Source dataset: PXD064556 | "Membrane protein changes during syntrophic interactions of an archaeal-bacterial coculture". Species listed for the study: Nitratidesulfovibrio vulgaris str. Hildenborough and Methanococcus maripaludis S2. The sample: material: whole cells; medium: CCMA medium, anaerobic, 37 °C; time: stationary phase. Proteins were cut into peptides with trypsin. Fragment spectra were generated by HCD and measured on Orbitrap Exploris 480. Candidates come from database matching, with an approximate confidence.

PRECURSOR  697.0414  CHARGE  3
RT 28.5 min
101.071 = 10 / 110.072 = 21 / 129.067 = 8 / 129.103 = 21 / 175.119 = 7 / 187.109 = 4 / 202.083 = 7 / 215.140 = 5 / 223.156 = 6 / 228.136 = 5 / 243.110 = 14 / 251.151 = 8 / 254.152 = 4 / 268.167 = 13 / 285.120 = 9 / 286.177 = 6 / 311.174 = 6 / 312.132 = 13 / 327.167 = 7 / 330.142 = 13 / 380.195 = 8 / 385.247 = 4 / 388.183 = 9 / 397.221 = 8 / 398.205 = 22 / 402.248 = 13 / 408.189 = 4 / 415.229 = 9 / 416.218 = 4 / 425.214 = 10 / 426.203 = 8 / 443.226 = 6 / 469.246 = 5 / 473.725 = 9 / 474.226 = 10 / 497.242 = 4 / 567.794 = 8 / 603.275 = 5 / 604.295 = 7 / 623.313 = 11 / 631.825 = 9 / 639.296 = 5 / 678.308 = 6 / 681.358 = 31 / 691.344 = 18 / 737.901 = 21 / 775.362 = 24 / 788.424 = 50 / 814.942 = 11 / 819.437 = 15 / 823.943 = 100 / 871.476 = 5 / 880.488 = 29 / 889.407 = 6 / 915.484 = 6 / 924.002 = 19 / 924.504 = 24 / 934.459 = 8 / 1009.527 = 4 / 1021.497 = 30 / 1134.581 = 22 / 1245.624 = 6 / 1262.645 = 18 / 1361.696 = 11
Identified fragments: 823.943 -> y15 2+, 788.424 -> y14 2+, 681.358 -> y12 2+, 1021.497 -> y9, 880.488 -> y16 2+, 924.504 -> y17 2+ isotope, 1134.581 -> y10, 737.901 -> y13 2+, 924.002 -> y17 2+, 691.344 -> y6, 1262.645 -> y11, 819.437 -> y7, 243.110 -> b3, 330.142 -> b4, 312.132 -> b4-H2O, 402.248 -> y3, 268.167 -> int. LAT-H2O, 623.313 -> y11-NH3 2+, 814.942 -> y15-H2O 2+, 1361.696 -> y12, 101.071 -> a2, 425.214 -> b5-H2O, 631.825 -> y11 2+, 415.229 -> a5, 426.203 -> b5-NH3, 129.067 -> b2, 934.459 -> y8, 567.794 -> y10 2+, 175.119 -> y1, 202.083 -> int. NS, 1245.624 -> y11-NH3, 286.177 -> int. LAT, 443.226 -> b5, 915.484 -> y17-NH3 2+, 228.136 -> int. VQ, 871.476 -> y16-H2O 2+, 215.140 -> int. TI, 1009.527 -> y19 2+, 385.247 -> int. ATIV, 497.242 -> b6-NH3
Call: AGNSLATIVQLSDKSSDQVR
Certainty: 99%
Mods: none | Molecular formula: C86H149N27O33 | Calculated monoisotopic mass: 2088.0811 Da | Share of listed intensity explained: 74% | Source protein: Methyl-accepting chemotaxis protein (DVU_1857, Q72AY3) | Organism: Nitratidesulfovibrio vulgaris | Measured neutral mass: 2088.102 Da | Residues the ladder does not order: S15-D17, Q18-V19
Apparently also in the isolation window: HLESLHNDMQAQLNKMQAELQKNPGEETSR/5 at m/z 696.14, with 251.151 -> b2, 380.195 -> b3, 678.308 -> y6, 775.362 -> y7, 889.407 -> y8